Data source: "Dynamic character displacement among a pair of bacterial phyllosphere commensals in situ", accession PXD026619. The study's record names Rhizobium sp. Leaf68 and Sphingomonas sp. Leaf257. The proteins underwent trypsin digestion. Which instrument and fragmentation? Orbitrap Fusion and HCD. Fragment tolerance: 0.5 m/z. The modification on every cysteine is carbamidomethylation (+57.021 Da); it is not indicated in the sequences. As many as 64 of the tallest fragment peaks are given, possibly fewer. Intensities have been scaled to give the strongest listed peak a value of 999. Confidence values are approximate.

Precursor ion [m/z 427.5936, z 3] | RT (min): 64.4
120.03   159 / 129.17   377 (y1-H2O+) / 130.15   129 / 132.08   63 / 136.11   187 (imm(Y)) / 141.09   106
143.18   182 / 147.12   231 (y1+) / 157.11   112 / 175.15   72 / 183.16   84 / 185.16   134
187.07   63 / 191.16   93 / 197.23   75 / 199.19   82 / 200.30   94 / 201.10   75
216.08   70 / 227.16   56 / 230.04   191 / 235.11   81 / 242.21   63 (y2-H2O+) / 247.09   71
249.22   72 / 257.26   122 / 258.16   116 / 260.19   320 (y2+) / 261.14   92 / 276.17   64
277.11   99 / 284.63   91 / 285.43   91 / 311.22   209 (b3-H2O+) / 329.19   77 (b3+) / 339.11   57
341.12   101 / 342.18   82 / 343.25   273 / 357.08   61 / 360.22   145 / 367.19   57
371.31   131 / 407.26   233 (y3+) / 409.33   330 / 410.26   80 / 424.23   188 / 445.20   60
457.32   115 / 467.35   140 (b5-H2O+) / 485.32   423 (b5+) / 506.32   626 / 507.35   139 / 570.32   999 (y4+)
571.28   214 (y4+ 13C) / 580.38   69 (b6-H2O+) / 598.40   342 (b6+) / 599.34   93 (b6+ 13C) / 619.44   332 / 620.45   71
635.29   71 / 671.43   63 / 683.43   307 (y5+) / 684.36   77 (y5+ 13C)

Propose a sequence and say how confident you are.
KVTVGIIYM[Oxidation]LK
Estimated probability: 99%

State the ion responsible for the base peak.
m/z 570.32, ion y4+, the last 4 residues (YMLK), charge 1+.